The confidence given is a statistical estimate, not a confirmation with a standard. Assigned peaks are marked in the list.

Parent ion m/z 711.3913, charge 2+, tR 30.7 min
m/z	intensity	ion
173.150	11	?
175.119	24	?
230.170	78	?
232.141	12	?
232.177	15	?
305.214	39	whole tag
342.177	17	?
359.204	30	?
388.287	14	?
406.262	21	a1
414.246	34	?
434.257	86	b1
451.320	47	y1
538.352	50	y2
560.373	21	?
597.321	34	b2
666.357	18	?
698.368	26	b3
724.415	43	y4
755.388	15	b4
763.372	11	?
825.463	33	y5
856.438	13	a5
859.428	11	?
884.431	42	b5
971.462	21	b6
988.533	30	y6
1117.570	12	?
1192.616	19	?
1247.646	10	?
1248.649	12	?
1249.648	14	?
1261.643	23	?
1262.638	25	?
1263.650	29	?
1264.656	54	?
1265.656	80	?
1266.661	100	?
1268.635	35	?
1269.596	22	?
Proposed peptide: [+304.2071]-EYTGESK[+304.2071] (secure, 99%)
PTMs: a TMTpro tag on the N-terminus and a TMTpro tag on K7
Elemental formula: C50[13C]14H102N10[15N]4O21
Precursor error: -1.0 ppm
Explained intensity: 41%
Bond coverage: 6 of 6
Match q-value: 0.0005
Neutral mass: 1420.768 Da

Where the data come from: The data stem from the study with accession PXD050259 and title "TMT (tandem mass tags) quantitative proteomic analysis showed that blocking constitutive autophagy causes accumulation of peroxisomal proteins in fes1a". The origin of the sample is Arabidopsis thaliana. Sample conditions: material: seedlings; medium: MS solid medium. Proteolysis was carried out with trypsin. Acquired on Q Exactive HF with HCD.